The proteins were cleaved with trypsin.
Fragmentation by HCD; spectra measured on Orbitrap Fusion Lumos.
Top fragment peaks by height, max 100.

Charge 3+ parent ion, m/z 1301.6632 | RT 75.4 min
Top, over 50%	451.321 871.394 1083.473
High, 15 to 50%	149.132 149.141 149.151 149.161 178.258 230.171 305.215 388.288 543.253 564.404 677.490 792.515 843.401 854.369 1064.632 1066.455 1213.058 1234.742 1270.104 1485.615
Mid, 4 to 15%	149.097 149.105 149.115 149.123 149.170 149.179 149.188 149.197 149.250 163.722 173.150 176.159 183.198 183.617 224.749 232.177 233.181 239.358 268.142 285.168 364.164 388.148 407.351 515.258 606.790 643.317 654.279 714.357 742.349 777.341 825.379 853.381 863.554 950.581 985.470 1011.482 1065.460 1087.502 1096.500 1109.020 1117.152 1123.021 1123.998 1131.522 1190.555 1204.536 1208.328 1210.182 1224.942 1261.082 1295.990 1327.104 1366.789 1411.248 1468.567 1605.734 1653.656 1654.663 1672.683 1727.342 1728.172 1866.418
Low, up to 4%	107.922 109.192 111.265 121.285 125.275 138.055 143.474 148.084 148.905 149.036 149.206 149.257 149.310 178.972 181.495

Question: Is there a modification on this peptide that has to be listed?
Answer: Yes, record a TMTpro tag on K16 and a TMTpro tag on K30.

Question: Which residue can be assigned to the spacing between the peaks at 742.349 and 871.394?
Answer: The residue matching the gap of 129.045 is glutamate (E), residue mass 129.043.

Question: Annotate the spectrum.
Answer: 451.321 y1, 564.404 y2, 677.490 y3, 792.515 y4, 863.554 y5, 950.581 y6, 1064.632 y7, 1234.742 y9, 285.168 b2, 543.253 b4, 742.349 b6, 871.394 b7, 1083.473 b9, 1485.615 b13, 1131.522 b18^2+, 1213.058 b19^2+, 268.142 b2-NH3, 654.279 b5-NH3, 853.381 b7-H2O, 854.369 b7-NH3, 1065.460 b9-H2O, 1066.455 b9-NH3, 1653.656 b15-H2O, 1654.663 b15-NH3, 1087.502 b17-NH3^2+, 1123.021 b18-NH3^2+, 1204.536 b19-NH3^2+, 1261.082 b20-NH3^2+, 515.258 a4, 714.357 a6, 843.401 a7, 1295.990 p-NH3^3+, 388.148 NSAD internal, 305.215 whole tag

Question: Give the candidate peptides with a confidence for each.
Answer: QREEQAEPDGTEDADK[TMTpro]SAYLMGLNSADLLK[TMTpro]
ID confidence: near certain, 99%
Also possible: -